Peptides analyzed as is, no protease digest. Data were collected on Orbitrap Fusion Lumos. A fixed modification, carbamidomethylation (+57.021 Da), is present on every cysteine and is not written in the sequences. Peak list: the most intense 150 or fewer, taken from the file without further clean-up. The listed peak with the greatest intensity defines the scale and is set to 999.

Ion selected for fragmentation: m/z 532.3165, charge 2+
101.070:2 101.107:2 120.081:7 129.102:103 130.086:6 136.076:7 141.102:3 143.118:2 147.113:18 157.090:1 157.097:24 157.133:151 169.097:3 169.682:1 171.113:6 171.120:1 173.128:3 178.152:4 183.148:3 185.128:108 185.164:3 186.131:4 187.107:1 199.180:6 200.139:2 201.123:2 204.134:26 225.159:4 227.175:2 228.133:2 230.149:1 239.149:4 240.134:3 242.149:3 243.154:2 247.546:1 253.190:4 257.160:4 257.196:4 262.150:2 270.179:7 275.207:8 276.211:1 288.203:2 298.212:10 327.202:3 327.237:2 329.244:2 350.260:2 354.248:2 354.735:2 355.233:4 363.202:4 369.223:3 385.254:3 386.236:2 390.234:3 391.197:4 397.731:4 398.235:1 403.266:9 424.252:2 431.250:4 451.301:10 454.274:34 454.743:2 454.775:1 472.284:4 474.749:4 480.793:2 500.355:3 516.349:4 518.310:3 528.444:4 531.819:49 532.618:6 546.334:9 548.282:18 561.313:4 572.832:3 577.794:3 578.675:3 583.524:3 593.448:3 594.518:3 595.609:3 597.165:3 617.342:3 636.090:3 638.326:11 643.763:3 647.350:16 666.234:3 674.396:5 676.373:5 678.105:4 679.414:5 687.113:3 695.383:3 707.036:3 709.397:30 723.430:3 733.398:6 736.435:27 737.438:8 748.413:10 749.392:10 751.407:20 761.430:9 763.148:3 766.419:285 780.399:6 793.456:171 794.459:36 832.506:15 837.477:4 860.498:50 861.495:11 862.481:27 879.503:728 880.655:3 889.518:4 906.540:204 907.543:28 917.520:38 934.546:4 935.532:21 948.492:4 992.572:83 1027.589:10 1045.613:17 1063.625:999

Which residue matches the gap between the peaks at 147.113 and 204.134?
The two peaks differ by 57.021; this matches glycine (G), residue mass 57.021.

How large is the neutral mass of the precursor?
By the relation M = (m/z − 1.00728) × 2, M is 1062.618 Da.

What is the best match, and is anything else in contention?
  AILGYRSVGK: 99%

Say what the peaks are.
y_1: 147.113
y_2: 204.134
y_4: 390.234
y_5: 546.334
y_6: 709.397
y_7: 766.419
y_8: 879.503
b_2: 185.128
b_3: 298.212
b_4: 355.233
b_6: 674.396
b_7: 761.430
b_8: 860.498
b_9: 917.520
y_1-H2O: 129.102
y_1-NH3: 130.086
y_2-NH3: 187.107
y_7-H2O: 748.413
y_7-NH3: 749.392
y_8-NH3: 862.481
y_8-H2O(2+): 431.250
a_2: 157.133
a_4: 327.237
a_8: 832.506
precursor: 1063.625
LG-CO internal: 143.118
VG internal: 157.097
LG internal: 171.113
IL-CO internal: 199.180
IL internal: 227.175
imm(K): 101.107
imm(Y): 136.076
b_2 13C: 186.131
b_8 13C: 861.495